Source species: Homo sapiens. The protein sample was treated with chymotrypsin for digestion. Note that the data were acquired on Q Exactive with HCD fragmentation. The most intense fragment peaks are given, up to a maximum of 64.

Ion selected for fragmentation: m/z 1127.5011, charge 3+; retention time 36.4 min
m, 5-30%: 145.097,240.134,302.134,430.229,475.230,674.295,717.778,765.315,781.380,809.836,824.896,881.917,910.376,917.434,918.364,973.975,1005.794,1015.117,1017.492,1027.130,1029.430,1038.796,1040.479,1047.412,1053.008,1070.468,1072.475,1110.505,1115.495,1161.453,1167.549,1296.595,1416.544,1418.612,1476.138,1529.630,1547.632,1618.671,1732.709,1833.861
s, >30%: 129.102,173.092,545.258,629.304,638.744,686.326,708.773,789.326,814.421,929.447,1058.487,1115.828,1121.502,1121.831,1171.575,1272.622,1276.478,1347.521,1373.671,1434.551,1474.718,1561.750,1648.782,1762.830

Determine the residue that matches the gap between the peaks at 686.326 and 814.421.
The gap is 128.095, which matches lysine (K), residue mass 128.095.

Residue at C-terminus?
F = phenylalanine.

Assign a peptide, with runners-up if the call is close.
- TAEKDEDEENDASLANSSTTTLEDKGPGHATF 0.99

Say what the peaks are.
145.10: a2; 173.09: b2; 302.13: b3; 430.23: b4; 475.23: y4; 545.26: b5; 629.30: y6; 638.74: b11 2+; 674.30: b6; 686.33: y7; 708.77: b13-H2O 2+; 717.78: b13 2+; 765.32: b14-H2O 2+; 781.38: y15 2+; 789.33: b7; 809.84: b15 2+; 814.42: y8; 824.90: y16 2+; 881.92: y17 2+; 910.38: b17 2+; 917.43: y18 2+; 918.36: b8; 929.45: y9; 973.98: y19 2+; 1017.49: y20 2+; 1027.13: y29 3+; 1040.48: y10-H2O; 1047.41: b9; 1053.01: y21 2+; 1058.49: y10; 1121.50: p-H2O 3+; 1121.83: p-NH3 3+; 1161.45: b10; 1167.55: y23 2+; 1171.58: y11; 1272.62: y12; 1276.48: b11; 1296.60: y25 2+; 1347.52: b12; 1373.67: y13; 1416.54: b13-H2O; 1418.61: y27 2+; 1434.55: b13; 1474.72: y14; 1476.14: y28 2+; 1529.63: b14-H2O; 1547.63: b14; 1561.75: y15; 1618.67: b15; 1648.78: y16; 1732.71: b16; 1762.83: y17; 1833.86: y18